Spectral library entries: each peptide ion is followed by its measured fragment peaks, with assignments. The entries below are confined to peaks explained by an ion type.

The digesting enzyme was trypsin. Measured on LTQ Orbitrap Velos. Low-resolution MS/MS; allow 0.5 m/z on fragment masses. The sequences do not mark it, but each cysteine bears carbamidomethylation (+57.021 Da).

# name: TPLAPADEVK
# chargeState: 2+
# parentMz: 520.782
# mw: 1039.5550
| ProductMz | Intensity | Annotation |
| ---: | ---: | ---: |
| 199.1 | 0.06 | b2 |
| 246.2 | 0.08 | y2 |
| 294.2 | 0.07 | b3-H2O |
| 312.3 | 0.15 | b3 |
| 329.8 | 0.17 | y6++ |
| 355.3 | 0.06 | a4 |
| 365.3 | 0.08 | b4-H2O |
| 375.3 | 0.04 | y3 |
| 383.3 | 0.28 | b4 |
| 384.3 | 0.05 | b4 iso1 |
| 470.5 | 0.38 | y9++ |
| 480.5 | 0.05 | b5 |
| 658.4 | 1.00 | y6 |
| 659.4 | 0.25 | y6 iso1 |
| 666.4 | 0.05 | b7 |
| 729.4 | 0.36 | y7 |
| 730.4 | 0.11 | y7 iso1 |
| 795.4 | 0.10 | b8 |
| 842.5 | 0.23 | y8 |
| 843.5 | 0.07 | y8 iso1 |
Assignment confidence: 99%